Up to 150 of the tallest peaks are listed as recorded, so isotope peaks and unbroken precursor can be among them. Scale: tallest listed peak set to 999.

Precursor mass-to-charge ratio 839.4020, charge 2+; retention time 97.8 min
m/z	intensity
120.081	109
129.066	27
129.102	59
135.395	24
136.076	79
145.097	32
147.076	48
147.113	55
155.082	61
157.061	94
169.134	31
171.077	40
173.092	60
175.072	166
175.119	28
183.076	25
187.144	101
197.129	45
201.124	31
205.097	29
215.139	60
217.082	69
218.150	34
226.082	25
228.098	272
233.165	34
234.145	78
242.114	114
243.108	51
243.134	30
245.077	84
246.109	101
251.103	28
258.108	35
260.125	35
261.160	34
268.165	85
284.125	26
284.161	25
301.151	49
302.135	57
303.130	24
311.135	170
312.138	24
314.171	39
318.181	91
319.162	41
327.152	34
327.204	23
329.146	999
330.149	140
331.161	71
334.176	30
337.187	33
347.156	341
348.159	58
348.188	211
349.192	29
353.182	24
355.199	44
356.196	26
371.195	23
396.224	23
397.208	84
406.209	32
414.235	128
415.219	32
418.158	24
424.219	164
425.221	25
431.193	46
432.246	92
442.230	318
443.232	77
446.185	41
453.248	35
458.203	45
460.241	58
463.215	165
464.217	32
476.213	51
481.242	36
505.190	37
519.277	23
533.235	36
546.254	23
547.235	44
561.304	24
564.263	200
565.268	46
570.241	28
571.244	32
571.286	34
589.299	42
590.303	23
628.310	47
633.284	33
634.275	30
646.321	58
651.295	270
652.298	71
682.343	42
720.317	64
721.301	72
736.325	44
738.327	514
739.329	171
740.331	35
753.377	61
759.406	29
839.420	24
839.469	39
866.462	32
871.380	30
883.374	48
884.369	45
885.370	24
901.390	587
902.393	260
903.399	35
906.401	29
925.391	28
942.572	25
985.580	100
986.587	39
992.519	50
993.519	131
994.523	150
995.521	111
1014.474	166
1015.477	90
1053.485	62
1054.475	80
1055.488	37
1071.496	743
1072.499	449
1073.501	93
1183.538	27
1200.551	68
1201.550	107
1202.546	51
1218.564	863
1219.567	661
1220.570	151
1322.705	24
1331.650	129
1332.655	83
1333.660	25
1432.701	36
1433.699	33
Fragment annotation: 147.113 y1 +K | 234.145 y2 +S | 348.188 y3 +N | 463.215 y4 +D | 564.263 y5 +T | 651.295 y6 +S | 738.327 y7 +S | 901.390 y8 +Y | 1014.474 y9 +L | 1071.496 y10 +G | 1218.564 y11 +F | 1331.650 y12 +I | 1432.701 y13 +T | 175.072 b2 +SS | 246.109 b3 +A | 347.156 b4 +T | 460.241 b5 +I | 129.102 y1-H2O | 331.161 y3-NH3 | 446.185 y4-NH3 | 546.254 y5-H2O | 547.235 y5-NH3 | 633.284 y6-H2O | 634.275 y6-NH3 | 720.317 y7-H2O | 721.301 y7-NH3 | 883.374 y8-H2O | 1053.485 y10-H2O | 1054.475 y10-NH3 | 1200.551 y11-H2O | 157.061 b2-H2O | 228.098 b3-H2O | 329.146 b4-H2O | 442.230 b5-H2O | 589.299 b6-H2O | 646.321 b7-H2O | 759.406 b8-H2O | 147.076 a2 | 319.162 a4 | 145.097 internal AT-CO | 155.082 internal AT-H2O | 173.092 internal AT | 187.144 internal TI-CO | 197.129 internal TI-H2O | 205.097 internal FG | 215.139 internal TI | 217.082 internal TD | 233.165 internal IF-CO | 242.114 internal SAT-H2O | 251.103 internal YS | 260.125 internal SAT | 261.160 internal IF | 318.181 internal IFG | 334.176 internal GLY | 418.158 internal STDN | 481.242 internal FGLY | 120.081 imm. F | 136.076 imm. Y | 330.149 b4-H2O isotope | 348.159 b4 isotope | 349.192 y3 isotope | 443.232 b5-H2O isotope | 464.217 y4 isotope | 565.268 y5 isotope | 590.303 b6-H2O isotope | 652.298 y6 isotope | 739.329 y7 isotope | 740.331 y7 2nd isotope | 884.369 y8-H2O isotope | 885.370 y8-H2O 2nd isotope | 902.393 y8 isotope | 903.399 y8 2nd isotope | 1015.477 y9 isotope | 1072.499 y10 isotope | 1073.501 y10 2nd isotope | 1219.567 y11 isotope | 1220.570 y11 2nd isotope | 1332.655 y12 isotope | 1333.660 y12 2nd isotope | 1433.699 y13 isotope
Possible sequences: {"SSATIFGLYSSTDNSK": "secure, 99%"}
Modified residues: none
Precursor error: +0.1 ppm
Share of listed intensity explained: 77%
Organism: Homo sapiens
Neutral mass: 1676.789 Da
Stretches of unproven order: none
Apparently also in the isolation window: DEFTNTC(+57.02)PSDKEVEIAYSDVAK, charge 3, m/z 840.05; its peaks: 218.150 y2 | 245.077 b2 | 432.246 y4 | 519.277 y5 | 682.343 y6 | 753.377 y7 | 866.462 y8

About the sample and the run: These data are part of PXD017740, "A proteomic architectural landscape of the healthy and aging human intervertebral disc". The sample derives from Homo sapiens. Sample conditions: material: intervertebral disc; extract: 4M guanidine hydrochloride extract, tryptic peptides; fraction: high pH reversed-phase fraction 2. The protein sample was treated with trypsin for digestion. The mass spectrometer used was Orbitrap Fusion Lumos, with HCD as the fragmentation method.